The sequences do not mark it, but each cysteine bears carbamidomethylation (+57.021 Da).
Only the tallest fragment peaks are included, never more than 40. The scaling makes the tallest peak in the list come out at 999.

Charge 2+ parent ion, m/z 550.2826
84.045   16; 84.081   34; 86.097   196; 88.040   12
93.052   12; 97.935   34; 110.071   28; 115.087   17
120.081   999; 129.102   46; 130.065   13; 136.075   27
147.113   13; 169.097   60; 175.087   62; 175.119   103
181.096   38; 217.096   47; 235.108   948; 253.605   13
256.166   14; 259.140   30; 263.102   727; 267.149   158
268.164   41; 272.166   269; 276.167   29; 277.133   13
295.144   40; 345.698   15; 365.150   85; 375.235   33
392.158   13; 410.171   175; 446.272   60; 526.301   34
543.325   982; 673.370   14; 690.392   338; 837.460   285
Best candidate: DFFFPAVTR (very high, 99%)
Formula: C54H74N12O13 | Matched intensity: 88% | Neutral mass: 1098.551 Da
Annotation:
175.119 y1
276.167 y2
375.235 y3
446.272 y4
543.325 y5
272.166 y5^2+
690.392 y6
345.698 y6^2+
837.460 y7
263.102 b2
410.171 b3
259.140 y2-17
526.301 y5-17
673.370 y6-17
392.158 b3-18
88.040 a1
235.108 a2
169.097 int PA
267.149 int FF-28
268.164 int PAV
295.144 int FF
120.081 imm F

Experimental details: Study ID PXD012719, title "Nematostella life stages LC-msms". Sample organism: Nematostella vectensis. Digest: trypsin. Acquisition details: instrument Q Exactive, fragmentation HCD.